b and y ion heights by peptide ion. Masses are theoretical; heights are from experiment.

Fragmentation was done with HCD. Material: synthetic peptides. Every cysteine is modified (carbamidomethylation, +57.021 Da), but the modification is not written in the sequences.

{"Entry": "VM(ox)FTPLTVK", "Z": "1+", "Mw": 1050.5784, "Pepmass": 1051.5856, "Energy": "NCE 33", "mz_array": [952.517, 905.480, 806.412, 805.482, 705.364, 658.413, 592.280, 557.366, 495.227, 460.313, 394.180, 347.229, 247.111, 246.181, 147.113], "intensity_array": [20, 20, 30, 110, 30, 110, 30, 1000, 180, 10, 130, 170, 210, 30, 40], "ion": ["y8", "b8", "b7", "y7", "b6", "y6", "b5", "y5", "b4", "y4", "b3", "y3", "b2", "y2", "y1"]}

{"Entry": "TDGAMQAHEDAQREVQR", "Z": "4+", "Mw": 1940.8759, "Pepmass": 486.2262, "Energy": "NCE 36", "mz_array": [886.485, 799.379, 733.858, 669.829, 634.311, 575.941, 565.781, 556.934, 547.242, 533.255, 531.289, 501.260, 489.575, 446.888, 443.746, 423.209, 408.228, 402.246, 303.178, 274.103, 217.082, 175.119], "intensity_array": [60, 240, 420, 1000, 720, 60, 330, 60, 10, 120, 50, 200, 20, 70, 530, 160, 20, 70, 10, 50, 240, 170], "ion": ["y7", "y13^2+", "y12^2+", "y11^2+", "y10^2+", "y15^3+", "y9^2+", "y14^3+", "b15^3+", "y13^3+", "y4", "y8^2+", "y12^3+", "y11^3+", "y7^2+", "y10^3+", "y6^2+", "y3", "y2", "b3", "b2", "y1"]}

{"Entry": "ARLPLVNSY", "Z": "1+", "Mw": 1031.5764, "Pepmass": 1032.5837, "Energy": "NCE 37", "mz_array": [961.547, 851.510, 805.445, 764.478, 692.361, 650.435, 551.366, 482.225, 383.156, 341.230, 269.113, 228.146, 182.081], "intensity_array": [51, 136, 102, 153, 288, 68, 153, 34, 85, 339, 119, 1000, 34], "ion": ["y8", "b8", "y7", "b7", "y6", "b6", "b5", "y4", "y3", "b3", "y2", "b2", "y1"]}

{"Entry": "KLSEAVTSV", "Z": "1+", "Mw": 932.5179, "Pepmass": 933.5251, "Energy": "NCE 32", "mz_array": [816.446, 729.414, 628.366, 529.298, 458.261, 329.218, 242.186], "intensity_array": [260, 360, 1000, 440, 190, 130, 570], "ion": ["b8", "b7", "b6", "b5", "b4", "b3", "b2"]}

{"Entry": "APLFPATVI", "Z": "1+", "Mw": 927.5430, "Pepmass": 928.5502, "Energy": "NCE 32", "mz_array": [797.456, 698.387, 647.376, 597.340, 526.302, 500.308, 429.250, 332.218, 282.181, 231.170, 169.097], "intensity_array": [120, 120, 230, 120, 150, 960, 810, 110, 960, 80, 1000], "ion": ["b8", "b7", "y6", "b6", "b5", "y5", "b4", "y3", "b3", "y2", "b2"]}

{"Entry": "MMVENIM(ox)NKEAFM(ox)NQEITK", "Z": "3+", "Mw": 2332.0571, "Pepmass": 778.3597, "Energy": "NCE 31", "mz_array": [1468.710, 1354.667, 1226.572, 1101.516, 1097.530, 1035.995, 1026.492, 986.461, 921.940, 879.424, 864.918, 808.376, 732.389, 727.827, 618.346, 490.287, 362.157, 361.245, 263.088, 248.160, 147.113], "intensity_array": [130, 90, 150, 120, 190, 600, 270, 380, 320, 220, 190, 330, 290, 150, 90, 180, 260, 180, 1000, 320, 300], "ion": ["y12", "y11", "y10", "y18^2+", "y9", "y17^2+", "y8", "y16^2+", "y15^2+", "y7", "y14^2+", "y13^2+", "y6", "b12^2+", "y5", "y4", "b3", "y3", "b2", "y2", "y1"]}

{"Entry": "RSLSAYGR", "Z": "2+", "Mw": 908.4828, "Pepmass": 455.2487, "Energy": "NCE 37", "mz_array": [753.389, 735.378, 678.357, 666.357, 553.273, 515.294, 466.241, 444.257, 395.204, 244.140, 232.140, 175.119], "intensity_array": [540, 210, 170, 270, 250, 400, 60, 80, 50, 50, 60, 1000], "ion": ["y7", "b7", "b6", "y6", "y5", "b5", "y4", "b4", "y3", "b2", "y2", "y1"]}